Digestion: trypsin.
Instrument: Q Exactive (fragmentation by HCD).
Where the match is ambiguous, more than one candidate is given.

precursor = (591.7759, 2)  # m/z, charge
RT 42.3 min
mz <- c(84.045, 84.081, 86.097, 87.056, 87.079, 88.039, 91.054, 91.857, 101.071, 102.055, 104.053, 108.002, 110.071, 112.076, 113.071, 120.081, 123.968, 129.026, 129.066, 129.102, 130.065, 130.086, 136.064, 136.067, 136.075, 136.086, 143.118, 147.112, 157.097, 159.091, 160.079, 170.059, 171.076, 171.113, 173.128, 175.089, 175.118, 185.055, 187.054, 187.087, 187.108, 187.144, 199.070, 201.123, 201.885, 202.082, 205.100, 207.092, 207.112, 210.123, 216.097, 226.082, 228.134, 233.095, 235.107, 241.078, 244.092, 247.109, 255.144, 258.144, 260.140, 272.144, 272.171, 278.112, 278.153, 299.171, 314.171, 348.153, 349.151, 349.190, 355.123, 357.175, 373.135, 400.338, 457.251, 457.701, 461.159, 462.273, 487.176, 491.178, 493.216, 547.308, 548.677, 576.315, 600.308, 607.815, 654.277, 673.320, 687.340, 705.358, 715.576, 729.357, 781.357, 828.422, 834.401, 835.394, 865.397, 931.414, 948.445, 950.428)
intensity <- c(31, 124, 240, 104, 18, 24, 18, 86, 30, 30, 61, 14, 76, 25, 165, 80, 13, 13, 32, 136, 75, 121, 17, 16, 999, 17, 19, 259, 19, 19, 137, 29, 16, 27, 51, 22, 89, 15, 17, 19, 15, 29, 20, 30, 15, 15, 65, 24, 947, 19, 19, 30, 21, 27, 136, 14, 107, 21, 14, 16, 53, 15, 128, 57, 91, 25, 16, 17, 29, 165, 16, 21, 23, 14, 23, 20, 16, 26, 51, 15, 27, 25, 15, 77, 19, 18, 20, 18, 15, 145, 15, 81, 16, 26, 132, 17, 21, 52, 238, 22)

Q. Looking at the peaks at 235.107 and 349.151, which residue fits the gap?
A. A residue mass of 114.043, that of asparagine (N), matches the observed gap of 114.044.

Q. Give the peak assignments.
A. 147.112 [y1 +K], 278.153 [y2 +M], 349.190 [y3 +A], 462.273 [y4 +I], 576.315 [y5 +N], 705.358 [y6 +E], 834.401 [y7 +E], 948.445 [y8 +N], 235.107 [b2 +AY], 349.151 [b3 +N], 129.102 [y1-H2O], 130.086 [y1-NH3], 260.140 [y2-H2O], 931.414 [y8-NH3], 207.112 [a2], 216.097 [internal NE-CO], 226.082 [internal NE-H2O], 228.134 [internal NI], 244.092 [internal NE], 278.112 [internal YN], 299.171 [internal NIA], 355.123 [internal NEE-H2O], 357.175 [internal ENI], 373.135 [internal NEE], 487.176 [internal NEEN], 84.045 [imm. E-H2O], 84.081 [imm. K-NH3], 86.097 [imm. L/I], 87.056 [imm. N], 102.055 [imm. E], 104.053 [imm. M], 136.075 [imm. Y]

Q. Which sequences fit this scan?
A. AYNEENIAMK
Assignment confidence: 0.99
Also possible: none

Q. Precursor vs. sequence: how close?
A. The computed m/z is 591.7766; the error is therefore -1.2 ppm.

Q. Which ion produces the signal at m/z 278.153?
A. Identity of m/z 278.153: y2 - the last 2 residues (MK), charge 1+.

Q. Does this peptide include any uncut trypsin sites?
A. No site was missed.

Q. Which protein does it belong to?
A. Chromatin modification-related protein EAF3 (EAF3, Q12432), residues 99 to 108.